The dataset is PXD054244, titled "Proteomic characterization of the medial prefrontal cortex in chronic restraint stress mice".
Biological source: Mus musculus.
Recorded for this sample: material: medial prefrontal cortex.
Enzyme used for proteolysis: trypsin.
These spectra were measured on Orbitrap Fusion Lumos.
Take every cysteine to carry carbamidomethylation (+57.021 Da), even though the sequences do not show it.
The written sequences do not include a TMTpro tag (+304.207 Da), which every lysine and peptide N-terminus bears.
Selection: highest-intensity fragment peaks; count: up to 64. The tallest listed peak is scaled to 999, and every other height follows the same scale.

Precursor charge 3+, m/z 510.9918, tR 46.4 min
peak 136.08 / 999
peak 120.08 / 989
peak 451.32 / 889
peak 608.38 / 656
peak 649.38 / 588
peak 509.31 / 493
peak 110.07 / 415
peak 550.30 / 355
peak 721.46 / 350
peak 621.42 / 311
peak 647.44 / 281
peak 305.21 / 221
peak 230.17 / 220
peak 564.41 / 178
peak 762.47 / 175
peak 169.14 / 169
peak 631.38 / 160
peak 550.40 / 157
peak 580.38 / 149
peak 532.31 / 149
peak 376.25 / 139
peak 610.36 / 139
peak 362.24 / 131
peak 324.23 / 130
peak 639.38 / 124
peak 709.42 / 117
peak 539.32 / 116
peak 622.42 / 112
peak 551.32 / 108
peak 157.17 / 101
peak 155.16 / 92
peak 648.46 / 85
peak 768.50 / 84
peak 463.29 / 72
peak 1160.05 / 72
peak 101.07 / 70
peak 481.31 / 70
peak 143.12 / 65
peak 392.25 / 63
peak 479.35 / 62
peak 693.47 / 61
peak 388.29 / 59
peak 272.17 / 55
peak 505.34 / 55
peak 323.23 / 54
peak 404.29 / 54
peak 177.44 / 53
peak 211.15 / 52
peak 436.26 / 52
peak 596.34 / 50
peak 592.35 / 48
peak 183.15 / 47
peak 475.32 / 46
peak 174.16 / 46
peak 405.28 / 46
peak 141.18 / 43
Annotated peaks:
ion	m/z
y1 +K	451.32
y3 +PV	647.44
y3^2	324.23
b1 +G	362.24
b2 +F	509.31
b3 +V	608.38
b4 +L	721.46
a2	481.31
a3	580.38
imm F	120.08
imm Y	136.08
whole tag	305.21
ID: GFVLYPVK
Confidence: 98%
Calculated mass: 1529.9467 Da; Intensity explained: 50%; Protein match: DNA-directed RNA polymerase II subunit RPB7 (Polr2g, P62488); Protein's organism: Mus musculus; Residues whose order the peaks leave open: P6-V7